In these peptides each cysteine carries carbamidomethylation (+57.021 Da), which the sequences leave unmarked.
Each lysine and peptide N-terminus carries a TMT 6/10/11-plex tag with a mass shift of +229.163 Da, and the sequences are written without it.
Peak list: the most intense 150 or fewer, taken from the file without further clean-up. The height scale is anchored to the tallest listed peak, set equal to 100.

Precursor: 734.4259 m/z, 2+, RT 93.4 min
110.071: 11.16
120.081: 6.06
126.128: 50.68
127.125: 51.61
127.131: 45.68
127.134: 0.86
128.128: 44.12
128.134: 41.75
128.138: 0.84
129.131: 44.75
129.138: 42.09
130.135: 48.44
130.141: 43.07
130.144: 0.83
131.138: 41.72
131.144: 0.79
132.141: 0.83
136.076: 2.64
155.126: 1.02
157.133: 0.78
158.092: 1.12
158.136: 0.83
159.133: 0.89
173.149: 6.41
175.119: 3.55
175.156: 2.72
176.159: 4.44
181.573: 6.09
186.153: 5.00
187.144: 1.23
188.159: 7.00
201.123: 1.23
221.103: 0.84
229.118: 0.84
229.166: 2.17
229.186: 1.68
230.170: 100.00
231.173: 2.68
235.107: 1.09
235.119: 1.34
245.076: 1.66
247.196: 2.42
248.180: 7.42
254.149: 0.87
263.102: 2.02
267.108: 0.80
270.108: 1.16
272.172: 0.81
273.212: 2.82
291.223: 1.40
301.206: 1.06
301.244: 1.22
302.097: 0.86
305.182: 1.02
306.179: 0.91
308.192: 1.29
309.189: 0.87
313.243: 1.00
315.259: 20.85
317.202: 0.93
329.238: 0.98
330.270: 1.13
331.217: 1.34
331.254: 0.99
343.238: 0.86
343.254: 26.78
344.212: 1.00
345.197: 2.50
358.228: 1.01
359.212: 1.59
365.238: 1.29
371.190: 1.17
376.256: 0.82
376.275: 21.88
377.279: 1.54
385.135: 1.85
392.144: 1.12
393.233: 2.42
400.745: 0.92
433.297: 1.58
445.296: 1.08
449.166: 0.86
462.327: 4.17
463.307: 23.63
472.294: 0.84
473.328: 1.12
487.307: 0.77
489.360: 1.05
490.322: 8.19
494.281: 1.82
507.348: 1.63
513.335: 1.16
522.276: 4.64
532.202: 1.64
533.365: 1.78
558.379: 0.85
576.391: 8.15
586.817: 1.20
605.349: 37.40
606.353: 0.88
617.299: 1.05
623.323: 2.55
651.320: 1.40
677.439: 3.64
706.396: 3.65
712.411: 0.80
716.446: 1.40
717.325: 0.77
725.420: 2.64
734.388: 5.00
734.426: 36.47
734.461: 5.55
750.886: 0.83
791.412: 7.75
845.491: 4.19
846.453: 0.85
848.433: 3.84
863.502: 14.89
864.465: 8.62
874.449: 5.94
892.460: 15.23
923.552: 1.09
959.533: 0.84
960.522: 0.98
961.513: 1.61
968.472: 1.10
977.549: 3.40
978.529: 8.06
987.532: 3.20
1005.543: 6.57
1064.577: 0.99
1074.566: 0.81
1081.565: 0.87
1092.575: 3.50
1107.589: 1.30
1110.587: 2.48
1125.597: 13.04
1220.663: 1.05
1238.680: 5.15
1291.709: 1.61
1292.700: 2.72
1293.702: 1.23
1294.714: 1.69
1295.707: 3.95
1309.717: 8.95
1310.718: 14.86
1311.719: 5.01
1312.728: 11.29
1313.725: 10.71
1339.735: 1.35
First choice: LFDEGTISK
Est. probability: 99%
Other possibilities: none
Molecular formula: C61[13C]8H112N12[15N]2O20 | Monoisotopic mass: 1466.8386 Da | Protein match: Nucleotidyltransferase MB21D2 (Mb21d2, Q8C525) | Neutral mass: 1466.837 Da
Identified fragments: whole tag 230.170, tag reporter 127.125, tag reporter 126.128, tag reporter 130.135, tag reporter 127.131, tag reporter 129.131, tag reporter 128.128, tag reporter 130.141, tag reporter 129.138, tag reporter 128.134, tag reporter 131.138, b3 605.349, prec^2+ 734.426, b1 343.254, y2 463.307, y1 376.275, a1 315.259, b6 892.460, y6 863.502, y8 1125.597, a6 864.465, b2 490.322, y3 576.391, y7 978.529, b5 791.412, b7 1005.543, immonium F 120.081, b6-H2O 874.449, y6-H2O 845.491, a2 462.327, y4 677.439, b8 1092.575, a7 977.549, b7-H2O 987.532, whole tag iso1 231.173, prec-H2O^2+ 725.420, FD internal 263.102, DE internal 245.076, y1 iso1 377.279, y5-H2O 716.446, y8-H2O 1107.589, IS internal 201.123, FDE internal 392.144, FD-CO internal 235.107, y2-H2O 445.296, a8 1064.577, y7-H2O 960.522, b3 iso1 606.353, DEG internal 302.097, tag reporter 127.134, FDEG internal 449.166, y3-H2O 558.379, tag reporter 128.138, tag reporter 130.144, tag reporter iso1 132.141, b8-H2O 1074.566, tag reporter 131.144

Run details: Taxon: Mus musculus. Sample conditions: strain: C57BL/6J background; material: hippocampus; time: postnatal day 20; extract: total proteome (phospho-enrichment flow-through), high-pH reversed-phase fraction; tmt mix: 5 control and 5 Ndr1/2 double knockout hippocampi; fraction: high-pH fraction 4. The digesting enzyme was trypsin. Acquired on Orbitrap Eclipse with HCD.